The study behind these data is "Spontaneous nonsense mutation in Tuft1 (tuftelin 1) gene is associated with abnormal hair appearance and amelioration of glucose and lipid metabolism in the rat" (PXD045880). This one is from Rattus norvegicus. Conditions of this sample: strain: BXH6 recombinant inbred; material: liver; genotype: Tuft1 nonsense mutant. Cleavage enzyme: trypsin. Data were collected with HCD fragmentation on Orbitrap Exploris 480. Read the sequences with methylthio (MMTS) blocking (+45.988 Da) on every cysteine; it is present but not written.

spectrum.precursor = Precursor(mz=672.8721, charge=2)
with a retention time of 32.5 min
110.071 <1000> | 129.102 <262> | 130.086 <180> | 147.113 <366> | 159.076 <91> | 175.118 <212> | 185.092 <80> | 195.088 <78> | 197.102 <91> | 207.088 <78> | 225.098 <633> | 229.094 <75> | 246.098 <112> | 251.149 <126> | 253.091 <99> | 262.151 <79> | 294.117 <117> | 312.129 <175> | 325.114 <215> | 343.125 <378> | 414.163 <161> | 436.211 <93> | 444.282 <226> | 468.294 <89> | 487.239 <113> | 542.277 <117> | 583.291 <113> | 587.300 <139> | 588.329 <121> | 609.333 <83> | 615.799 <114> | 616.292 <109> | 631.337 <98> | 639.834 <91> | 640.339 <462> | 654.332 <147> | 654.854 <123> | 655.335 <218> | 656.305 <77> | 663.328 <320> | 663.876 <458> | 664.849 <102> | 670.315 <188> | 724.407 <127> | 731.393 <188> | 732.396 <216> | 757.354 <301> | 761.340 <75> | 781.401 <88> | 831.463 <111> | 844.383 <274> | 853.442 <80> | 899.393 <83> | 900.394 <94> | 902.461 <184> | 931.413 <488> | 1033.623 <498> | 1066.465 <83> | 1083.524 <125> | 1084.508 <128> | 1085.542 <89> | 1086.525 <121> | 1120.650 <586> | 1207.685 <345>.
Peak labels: y1 +R (175.118); y4 +PVP (468.294); y6 +QQ (724.407); y9 +PLV (1033.623); y10 +S (1120.650); y11 +S (1207.685); b2 +HS (225.098); b3 +S (312.129); b2-H2O (207.088); b3-H2O (294.117); b7-H2O (731.393); a2 (197.102); parent-H2O^2 (663.876); imm H (110.071)
Suggested sequence: HSSPLVQQPVPR (very high)
Mods: none
Molecular formula: C59H97N19O17
Theoretical neutral mass: 1343.7310 Da
Precursor mass error: -1.0 ppm
Bonds covered: 6 of 11
Protein's organism: Rattus norvegicus
Residues whose order the peaks leave open: P4-V6, P9-P11